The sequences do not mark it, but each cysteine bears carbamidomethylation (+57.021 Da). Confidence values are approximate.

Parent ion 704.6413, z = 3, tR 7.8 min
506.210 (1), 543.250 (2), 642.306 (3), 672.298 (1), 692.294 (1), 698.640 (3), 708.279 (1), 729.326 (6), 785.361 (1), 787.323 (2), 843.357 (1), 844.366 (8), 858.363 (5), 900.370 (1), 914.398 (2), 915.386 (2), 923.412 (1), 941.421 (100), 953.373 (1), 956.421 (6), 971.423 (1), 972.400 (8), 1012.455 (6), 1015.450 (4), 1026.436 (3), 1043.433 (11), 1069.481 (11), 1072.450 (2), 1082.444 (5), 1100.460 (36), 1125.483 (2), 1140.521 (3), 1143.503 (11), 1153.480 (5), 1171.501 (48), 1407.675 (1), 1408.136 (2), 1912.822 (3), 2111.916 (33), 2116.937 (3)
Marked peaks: 642.31: y6 | 844.37: y8 | 941.42: y9 | 1012.46: y10 | 1069.48: y11 | 1140.52: y12 | 956.42: y20²⁺ | 543.25: b5 | 672.30: b6 | 729.33: b7 | 858.36: b8 | 915.39: b9 | 972.40: b10 | 1043.43: b11 | 1100.46: b12 | 1171.50: b13 | 692.29: b15²⁺ | 923.41: y9-H2O | 1082.44: b12-H2O | 1153.48: b13-H2O | 1015.45: a11 | 1143.50: a13 | 698.64: parent-H2O³⁺ | 2111.92: parent
Match: AEGEREGEGGAGAPDSSSFSSK, 99%
PTMs: none | Mass error: -0.9 ppm | Explained intensity: 92% | Cleavages seen: 13 of 21 | Species: Mus musculus | Measured neutral mass: 2110.902 Da

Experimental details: Taxonomy: Mus musculus. Conditions of this sample: extract: BONCAT-labelled protein enrichment (DBCO beads). The proteins were cleaved with trypsin. The instrument used was timsTOF Pro.